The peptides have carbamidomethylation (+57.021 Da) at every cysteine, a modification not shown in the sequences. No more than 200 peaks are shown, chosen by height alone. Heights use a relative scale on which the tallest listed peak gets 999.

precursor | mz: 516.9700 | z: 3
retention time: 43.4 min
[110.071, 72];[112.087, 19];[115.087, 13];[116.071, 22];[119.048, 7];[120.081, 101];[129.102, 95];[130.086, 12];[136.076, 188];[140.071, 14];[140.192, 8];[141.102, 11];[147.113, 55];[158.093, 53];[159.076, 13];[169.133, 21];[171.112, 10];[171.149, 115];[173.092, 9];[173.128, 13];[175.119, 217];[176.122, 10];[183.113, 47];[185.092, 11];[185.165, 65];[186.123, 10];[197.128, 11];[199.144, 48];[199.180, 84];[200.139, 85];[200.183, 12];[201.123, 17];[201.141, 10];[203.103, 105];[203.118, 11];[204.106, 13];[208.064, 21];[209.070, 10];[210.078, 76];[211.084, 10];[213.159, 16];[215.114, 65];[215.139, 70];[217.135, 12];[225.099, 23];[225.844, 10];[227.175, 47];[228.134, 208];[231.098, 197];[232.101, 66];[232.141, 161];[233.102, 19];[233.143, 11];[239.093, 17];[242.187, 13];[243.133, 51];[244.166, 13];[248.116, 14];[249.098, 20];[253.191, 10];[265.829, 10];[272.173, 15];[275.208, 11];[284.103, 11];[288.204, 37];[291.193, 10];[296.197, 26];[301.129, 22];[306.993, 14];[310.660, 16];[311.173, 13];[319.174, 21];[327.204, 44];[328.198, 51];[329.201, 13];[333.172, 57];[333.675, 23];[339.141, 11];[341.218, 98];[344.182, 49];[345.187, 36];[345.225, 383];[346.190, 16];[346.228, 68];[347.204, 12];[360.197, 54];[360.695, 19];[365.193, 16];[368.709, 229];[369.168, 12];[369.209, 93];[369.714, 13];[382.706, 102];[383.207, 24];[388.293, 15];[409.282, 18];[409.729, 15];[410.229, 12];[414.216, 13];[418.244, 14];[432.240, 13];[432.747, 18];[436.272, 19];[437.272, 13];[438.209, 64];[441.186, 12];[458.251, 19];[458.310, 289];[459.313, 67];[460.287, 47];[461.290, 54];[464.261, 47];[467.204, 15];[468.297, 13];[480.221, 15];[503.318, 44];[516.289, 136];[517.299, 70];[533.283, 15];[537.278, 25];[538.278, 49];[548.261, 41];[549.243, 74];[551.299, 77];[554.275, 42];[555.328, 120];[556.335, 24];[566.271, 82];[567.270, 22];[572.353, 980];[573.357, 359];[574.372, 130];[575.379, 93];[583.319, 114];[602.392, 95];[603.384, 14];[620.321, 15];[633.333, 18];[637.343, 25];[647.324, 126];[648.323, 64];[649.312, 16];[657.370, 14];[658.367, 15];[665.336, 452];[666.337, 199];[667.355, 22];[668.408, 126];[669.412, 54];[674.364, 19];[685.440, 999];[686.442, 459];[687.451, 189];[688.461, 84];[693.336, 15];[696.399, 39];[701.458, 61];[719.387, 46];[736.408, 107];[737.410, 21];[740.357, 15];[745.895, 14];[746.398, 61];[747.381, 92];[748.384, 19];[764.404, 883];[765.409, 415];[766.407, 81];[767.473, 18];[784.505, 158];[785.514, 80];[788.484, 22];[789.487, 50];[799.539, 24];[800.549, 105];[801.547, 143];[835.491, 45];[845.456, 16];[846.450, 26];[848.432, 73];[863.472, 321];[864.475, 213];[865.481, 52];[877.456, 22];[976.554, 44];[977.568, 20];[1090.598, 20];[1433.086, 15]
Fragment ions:
| m/z | ion |
|---|---|
| 175.119 | y1 +R |
| 232.141 | y2 +G |
| 345.225 | y3 +I |
| 458.310 | y4 +L |
| 572.353 | y5 +N |
| 685.440 | y6 +I |
| 784.505 | y7 +V |
| 199.144 | b2 +VV |
| 327.204 | b3 +Q |
| 464.261 | b4 +H |
| 551.299 | b5 +S |
| 665.336 | b6 +N |
| 333.172 | b6++ |
| 764.404 | b7 +V |
| 382.706 | b7++ |
| 863.472 | b8 +V |
| 432.240 | b8++ |
| 976.554 | b9 +I |
| 1090.598 | b10 +N |
| 158.093 | y1-NH3 |
| 215.114 | y2-NH3 |
| 328.198 | y3-NH3 |
| 555.328 | y5-NH3 |
| 668.408 | y6-NH3 |
| 767.473 | y7-NH3 |
| 533.283 | b5-H2O |
| 647.324 | b6-H2O |
| 746.398 | b7-H2O |
| 747.381 | b7-NH3 |
| 845.456 | b8-H2O |
| 846.450 | b8-NH3 |
| 171.149 | a2 |
| 637.343 | a6 |
| 736.408 | a7 |
| 171.112 | IG internal |
| 185.165 | VI-CO internal |
| 199.180 | LI-CO internal |
| 200.139 | VQ-CO internal |
| 213.159 | VI internal |
| 225.099 | HS internal |
| 227.175 | LI internal |
| 228.134 | VQ internal |
| 339.141 | HSN internal |
| 341.218 | INL internal |
| 365.193 | VQH internal |
| 438.209 | HSNV internal |
| 467.204 | QHSN internal |
| 110.071 | immonium H |
| 112.087 | immonium R-NH3 |
| 176.122 | y1 13C |
| 200.183 | LI-CO internal 13C |
| 201.141 | VQ-CO internal 13C |
| 233.143 | y2 13C |
| 329.201 | y3-NH3 13C |
| 333.675 | b6++ 13C |
| 346.228 | y3 13C |
| 383.207 | b7++ 13C |
| 459.313 | y4 13C |
| 556.335 | y5-NH3 13C |
| 573.357 | y5 13C |
| 648.323 | b6-H2O 13C |
| 666.337 | b6 13C |
| 669.412 | y6-NH3 13C |
| 686.442 | y6 13C |
| 687.451 | y6 13C2 |
| 688.461 | y6 13C3 |
| 737.410 | a7 13C |
| 748.384 | b7-NH3 13C |
| 765.409 | b7 13C |
| 766.407 | b7 13C2 |
| 785.514 | y7 13C |
| 864.475 | b8 13C |
| 865.481 | b8 13C2 |
ID: VVQHSNVVINLIGR selected as M+1, probability 90%
Modified residues: none; Molecular formula: C68H118N22O19; Calculated mass: 1546.8944 Da; From protein: NADH dehydrogenase [ubiquinone] 1 alpha subcomplex subunit 9, mitochondrial (NDUFA9, Q16795); Species: Homo sapiens; Observed mass: 1547.888 Da (M+1 peak); Order taken from the database: none

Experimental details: Sample species: Homo sapiens. The digest was prepared with trypsin. Tandem mass spectra were obtained by HCD.